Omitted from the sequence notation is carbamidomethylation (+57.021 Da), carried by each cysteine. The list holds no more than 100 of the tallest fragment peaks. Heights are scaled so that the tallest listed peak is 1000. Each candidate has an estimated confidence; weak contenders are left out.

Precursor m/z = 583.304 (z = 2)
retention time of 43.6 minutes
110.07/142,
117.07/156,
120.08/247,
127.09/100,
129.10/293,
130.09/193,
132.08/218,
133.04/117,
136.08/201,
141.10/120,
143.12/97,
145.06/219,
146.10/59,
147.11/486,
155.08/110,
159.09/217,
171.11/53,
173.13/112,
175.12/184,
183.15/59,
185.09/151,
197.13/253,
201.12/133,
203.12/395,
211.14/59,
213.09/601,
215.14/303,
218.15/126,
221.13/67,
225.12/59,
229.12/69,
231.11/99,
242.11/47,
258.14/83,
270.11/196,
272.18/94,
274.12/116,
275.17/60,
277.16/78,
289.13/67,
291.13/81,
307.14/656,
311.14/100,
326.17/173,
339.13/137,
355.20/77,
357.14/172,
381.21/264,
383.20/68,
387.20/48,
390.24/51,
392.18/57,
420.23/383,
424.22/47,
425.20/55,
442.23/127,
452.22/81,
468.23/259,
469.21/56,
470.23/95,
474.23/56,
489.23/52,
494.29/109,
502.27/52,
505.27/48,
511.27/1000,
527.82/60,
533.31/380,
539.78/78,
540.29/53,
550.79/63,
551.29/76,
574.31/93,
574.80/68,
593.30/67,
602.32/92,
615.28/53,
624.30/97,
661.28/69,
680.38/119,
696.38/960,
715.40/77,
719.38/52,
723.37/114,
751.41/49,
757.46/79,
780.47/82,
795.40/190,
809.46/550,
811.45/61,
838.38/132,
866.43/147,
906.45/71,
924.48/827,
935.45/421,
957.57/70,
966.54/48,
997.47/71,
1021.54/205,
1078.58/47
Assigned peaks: 147.11 is y1+, 307.14 is y2+, 420.23 is y3+, 533.31 is y4+, 696.38 is y5+, 809.46 is y6+, 924.48 is y7+, 1021.54 is y8+, 511.27 is y8++, 539.78 is y9++, 145.06 is b2+, 242.11 is b3+, 357.14 is b4+, 470.23 is b5+, 129.10 is y1-H2O+, 130.09 is y1-NH3+, 289.13 is y2-H2O+, 502.27 is y8-H2O++, 339.13 is b4-H2O+, 452.22 is b5-H2O+, 615.28 is b6-H2O+, 117.07 is a2+, 127.09 is int GP-CO, 155.08 is int GP, 185.09 is int PD-CO, 201.12 is int DL-CO, 213.09 is int PD, 229.12 is int DL, 270.11 is int GPD, 274.12 is int LC, 277.16 is int LY, 326.17 is int PDL, 383.20 is int GPDL, 387.20 is int LLC, 390.24 is int LYL, 392.18 is int DLY, 489.23 is int PDLY, 602.32 is int PDLYL, 715.40 is int PDLYLL, 133.04 is imm. C(cam), 136.08 is imm. Y
Peptide: SGPDLYLLCK
P(correct): 90%
Elemental formula: C52H84N12O16S | Theoretical neutral mass: 1164.5849 Da | Explained intensity: 59% | Backbone bonds with an ion: 9 of 9 | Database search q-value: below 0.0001 | Neutral mass: 1164.593 Da

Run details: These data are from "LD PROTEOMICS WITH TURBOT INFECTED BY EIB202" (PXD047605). Sampled organism(s): Scophthalmus maximus. Turbot were injected intraperitoneally with PBS, live Edwardsiella piscicida EIB202, or inactivated EIB202 to test how immune stimulation changes the liver lipid droplet proteome. Liver lipid droplets were isolated 48 hours after injection and analysed by label-free quantitative proteomics. Sample details: material: liver lipid droplets; time: 48 hours post-injection; treatment: PBS injection (control). Cleaved with trypsin. Instrument: Q Exactive HF (fragmentation by HCD).